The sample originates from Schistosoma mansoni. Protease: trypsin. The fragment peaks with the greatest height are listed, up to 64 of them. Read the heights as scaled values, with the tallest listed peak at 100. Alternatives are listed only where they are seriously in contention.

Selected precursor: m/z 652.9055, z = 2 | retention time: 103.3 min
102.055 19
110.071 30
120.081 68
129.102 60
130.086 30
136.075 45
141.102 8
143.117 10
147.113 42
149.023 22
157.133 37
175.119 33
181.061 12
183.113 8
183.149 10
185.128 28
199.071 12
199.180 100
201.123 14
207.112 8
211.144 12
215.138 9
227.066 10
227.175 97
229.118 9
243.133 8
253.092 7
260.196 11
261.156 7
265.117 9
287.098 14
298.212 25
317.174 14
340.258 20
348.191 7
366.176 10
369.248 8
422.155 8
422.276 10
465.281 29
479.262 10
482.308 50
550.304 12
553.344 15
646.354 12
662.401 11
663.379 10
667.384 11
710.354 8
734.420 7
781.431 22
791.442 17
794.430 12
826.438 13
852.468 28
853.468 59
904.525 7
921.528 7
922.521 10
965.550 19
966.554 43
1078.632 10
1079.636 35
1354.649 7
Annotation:
m/z 175.119: y1
m/z 482.308: y4
m/z 553.344: y5
m/z 667.384: y6
m/z 781.431: y7
m/z 852.468: y8
m/z 965.550: y9
m/z 1078.632: y10
m/z 227.175: b2
m/z 340.258: b3
m/z 465.281: y4-NH3
m/z 199.180: a2
m/z 298.212: int(IIA)
Matches:
#1 LIIIANNAPPLR: 99%
Molecular formula: C60H105N17O15; Explained intensity: 34%; Backbone bonds with an ion: 8 of 11; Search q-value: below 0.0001; From protein: Large ribosomal subunit protein eL30 (G4VQR9); Organism: Schistosoma mansoni; Measured neutral mass: 1303.796 Da; Residues the ladder does not order: P9-L11